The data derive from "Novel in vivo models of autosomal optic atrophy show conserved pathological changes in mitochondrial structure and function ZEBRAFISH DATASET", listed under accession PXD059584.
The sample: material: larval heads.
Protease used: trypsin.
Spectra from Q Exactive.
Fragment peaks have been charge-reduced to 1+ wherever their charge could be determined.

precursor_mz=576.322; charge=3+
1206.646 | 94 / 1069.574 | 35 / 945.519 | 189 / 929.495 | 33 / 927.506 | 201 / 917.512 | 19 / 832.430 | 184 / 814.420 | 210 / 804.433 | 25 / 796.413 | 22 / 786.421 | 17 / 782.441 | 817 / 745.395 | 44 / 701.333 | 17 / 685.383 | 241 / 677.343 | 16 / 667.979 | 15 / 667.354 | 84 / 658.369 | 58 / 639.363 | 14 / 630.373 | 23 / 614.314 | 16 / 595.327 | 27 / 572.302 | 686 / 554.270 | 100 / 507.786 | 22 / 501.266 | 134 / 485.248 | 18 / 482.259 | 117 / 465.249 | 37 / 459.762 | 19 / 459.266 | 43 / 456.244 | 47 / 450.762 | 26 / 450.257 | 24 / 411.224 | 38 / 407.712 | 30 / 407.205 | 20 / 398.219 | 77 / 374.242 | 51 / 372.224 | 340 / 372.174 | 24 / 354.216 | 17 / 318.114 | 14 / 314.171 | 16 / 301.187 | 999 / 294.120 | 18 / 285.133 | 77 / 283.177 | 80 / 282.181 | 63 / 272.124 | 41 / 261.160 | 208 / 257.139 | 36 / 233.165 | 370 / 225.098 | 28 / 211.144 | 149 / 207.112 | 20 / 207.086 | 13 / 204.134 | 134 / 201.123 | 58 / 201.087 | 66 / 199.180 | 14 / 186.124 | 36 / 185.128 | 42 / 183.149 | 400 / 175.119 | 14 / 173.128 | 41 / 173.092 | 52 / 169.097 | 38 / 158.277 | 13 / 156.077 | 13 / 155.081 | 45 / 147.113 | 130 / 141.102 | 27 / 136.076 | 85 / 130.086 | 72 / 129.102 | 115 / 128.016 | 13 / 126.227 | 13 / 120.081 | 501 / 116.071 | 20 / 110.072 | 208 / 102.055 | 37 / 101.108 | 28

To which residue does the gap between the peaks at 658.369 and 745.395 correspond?
Observed difference: 87.026. Matching residue: serine (S). Residue mass: 87.032.

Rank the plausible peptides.
1. LFIFHSSLPIAEAPGK - almost certain, 99%

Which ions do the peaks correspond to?
147.113: y1+ +K; 204.134: y2+ +G; 301.187: y3+ +P; 372.224: y4+ +A; 501.266: y5+ +E; 572.302: y6+ +A; 685.383: y7+ +I; 782.441: y8+ +P; 1206.646: y12+; 261.160: b2+ +LF; 374.242: b3+ +I; 658.369: b5+ +FH; 745.395: b6+ +S; 832.430: b7+ +S; 945.519: b8+ +L; 129.102: y1-H2O+; 130.086: y1-NH3+; 186.124: y2-H2O+; 283.177: y3-H2O+; 814.420: b7-H2O+; 407.712: b7-H2O++; 927.506: b8-H2O+; 233.165: a2+; 630.373: a5+; 141.102: int(AP-CO); 155.081: int(PG); 169.097: int(AP); 173.092: int(AE-CO); 173.128: int(SL-CO); 183.149: int(LP-CO); 185.128: int(IA); 201.087: int(AE); 201.123: int(SL); 207.086: int(HS-H2O); 211.144: int(LP); 225.098: int(HS); 257.139: int(FH-CO); 272.124: int(AEA); 282.181: int(PIA); 285.133: int(FH); 314.171: int(IAE); 398.219: int(IFH); 411.224: int(PIAE); 482.259: int(PIAEA); 485.248: int(IFHS); 101.108: imm. K; 102.055: imm. E; 110.072: imm. H; 120.081: imm. F

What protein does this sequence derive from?
SEC24 homolog C, COPII coat complex component (sec24c, A0A0R4IAZ9), residues 845 to 860.

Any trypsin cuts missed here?
Zero.

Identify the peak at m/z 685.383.
The ion y7+ accounts for m/z 685.383: the last 7 residues (IAEAPGK), charge 1+.